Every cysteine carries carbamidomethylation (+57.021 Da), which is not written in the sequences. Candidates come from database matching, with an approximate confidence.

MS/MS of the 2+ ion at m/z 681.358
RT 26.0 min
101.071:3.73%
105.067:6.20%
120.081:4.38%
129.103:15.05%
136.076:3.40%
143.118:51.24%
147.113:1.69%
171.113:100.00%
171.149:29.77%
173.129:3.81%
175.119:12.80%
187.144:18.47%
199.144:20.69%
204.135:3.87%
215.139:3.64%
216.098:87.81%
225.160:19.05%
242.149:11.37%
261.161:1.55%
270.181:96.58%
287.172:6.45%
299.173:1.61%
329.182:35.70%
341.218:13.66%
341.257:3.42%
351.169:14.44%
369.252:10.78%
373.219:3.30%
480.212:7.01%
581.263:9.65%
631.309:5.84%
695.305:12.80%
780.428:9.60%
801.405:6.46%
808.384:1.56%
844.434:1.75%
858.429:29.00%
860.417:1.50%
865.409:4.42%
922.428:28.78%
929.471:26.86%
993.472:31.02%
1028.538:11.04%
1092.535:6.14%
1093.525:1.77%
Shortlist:
- AVVVAGGLNTEM[+15.9949]GK: confident, 99%
Formula: C57H100N16O20S; Calculated mass: 1360.7021 Da; Matched intensity: 85%; Backbone bonds with an ion: 12 of 13; Source protein: Calcium motive p-type ATPase (LMXM_34_2080, E9B686); Position in protein: 406-419; Species: Leishmania mexicana; Neutral mass: 1360.701 Da; Order taken from the database: A1-V2
Fragment ions: b2 171.113; b3 270.181; int. NT 216.098; a2 143.118; int. LNT 329.182; y10 993.472; int. VV-CO 171.149; y9-CH4SO 858.429; y9 922.428; y10-CH4SO 929.471; int. VV 199.144; y1-H2O 129.103; y3 351.169; y6 695.305; y11-CH4SO 1028.538; b4 369.252; y5 581.263; y4 480.212; y8-CH4SO 801.405; y3-CH4SO 287.172; y11 1092.535; y6-CH4SO 631.309; y8 865.409; y2 204.135; a4 341.257; y1 147.113; int. AGGL 299.173; y7 808.384

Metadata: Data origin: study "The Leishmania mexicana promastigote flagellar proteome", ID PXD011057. Sample origin: Leishmania mexicana MHOM/GT/2001/U1103. Sample details: run type: fraction series; time: promastigote stage; material: deflagellated cell bodies; extract: detergent-soluble (1% octylglucoside supernatant); fraction: gel slice 3. The proteins had been digested by trypsin. For these measurements the instrument was Q Exactive.